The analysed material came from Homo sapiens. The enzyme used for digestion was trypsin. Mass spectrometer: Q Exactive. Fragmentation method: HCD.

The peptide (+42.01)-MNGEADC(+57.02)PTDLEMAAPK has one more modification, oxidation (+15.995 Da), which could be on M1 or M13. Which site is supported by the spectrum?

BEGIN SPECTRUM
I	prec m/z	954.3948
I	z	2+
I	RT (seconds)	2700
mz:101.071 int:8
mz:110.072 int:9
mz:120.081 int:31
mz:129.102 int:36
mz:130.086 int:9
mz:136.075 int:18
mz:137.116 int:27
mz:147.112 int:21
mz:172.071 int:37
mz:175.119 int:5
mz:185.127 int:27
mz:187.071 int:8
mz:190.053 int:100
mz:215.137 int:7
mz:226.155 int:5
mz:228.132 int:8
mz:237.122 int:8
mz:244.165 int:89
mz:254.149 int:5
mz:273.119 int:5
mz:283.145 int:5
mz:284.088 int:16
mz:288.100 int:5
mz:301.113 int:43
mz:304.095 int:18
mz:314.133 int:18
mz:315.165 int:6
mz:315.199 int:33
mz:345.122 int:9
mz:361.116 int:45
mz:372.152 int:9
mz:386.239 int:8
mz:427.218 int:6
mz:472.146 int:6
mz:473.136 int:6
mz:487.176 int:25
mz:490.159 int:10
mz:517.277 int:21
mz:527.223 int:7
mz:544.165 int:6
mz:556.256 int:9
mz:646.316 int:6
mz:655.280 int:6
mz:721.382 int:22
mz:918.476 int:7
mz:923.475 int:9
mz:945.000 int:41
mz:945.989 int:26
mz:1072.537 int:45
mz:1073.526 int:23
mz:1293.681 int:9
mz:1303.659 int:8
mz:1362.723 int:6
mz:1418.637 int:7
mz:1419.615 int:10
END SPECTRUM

With the modification at M1, the peptide reads (+42.01)-M(+15.99)NGEADC(+57.02)PTDLEMAAPK. Supporting ion data: b1 at 190.053, b3 at 361.116 and y10 at 1072.537. Fit: M1, not M13.

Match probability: 0.99
Identified fragments:
y1-H2O: 129.102
y1-NH3: 130.086
y1: 147.112
internal NG: 172.071
internal GE: 187.071
b1: 190.053
y2-H2O: 226.155
y2: 244.165
internal NGE: 301.113
b2: 304.095
internal PTD: 314.133
y3: 315.199
b3: 361.116
internal NGEA: 372.152
y4: 386.239
internal PTDL: 427.218
b4-H2O: 472.146
b4-NH3: 473.136
b4: 490.159
y5: 517.277
b5-NH3: 544.165
internal PTDLE: 556.256
y6: 646.316
y10: 1072.537
y13: 1418.637